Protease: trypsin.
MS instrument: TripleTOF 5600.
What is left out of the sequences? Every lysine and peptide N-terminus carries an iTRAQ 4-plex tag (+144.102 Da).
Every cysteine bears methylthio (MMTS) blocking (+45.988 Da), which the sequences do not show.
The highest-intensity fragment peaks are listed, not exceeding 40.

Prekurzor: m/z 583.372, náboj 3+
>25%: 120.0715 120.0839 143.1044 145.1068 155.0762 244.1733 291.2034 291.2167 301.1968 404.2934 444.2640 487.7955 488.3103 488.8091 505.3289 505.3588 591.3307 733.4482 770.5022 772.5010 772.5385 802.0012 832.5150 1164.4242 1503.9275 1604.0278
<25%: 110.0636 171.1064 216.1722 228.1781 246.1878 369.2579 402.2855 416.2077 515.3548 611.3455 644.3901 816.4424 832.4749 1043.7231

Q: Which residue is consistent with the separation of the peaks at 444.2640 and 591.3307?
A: The step is 147.0667; phenylalanine (F) has residue mass 147.0684 and matches it.

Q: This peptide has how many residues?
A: 12 residues.

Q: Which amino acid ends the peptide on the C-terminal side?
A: Lysine, symbol K.

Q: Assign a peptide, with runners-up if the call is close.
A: VAEFLKPGITLK, confident

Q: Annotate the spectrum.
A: 772.5010 = y6 | 444.2640 = b3 | 591.3307 = b4 | 488.8091 = b6(2+) | 291.2167 = y1 | 488.3103 = y3-NH3 | 404.2934 = y2 | 244.1733 = b1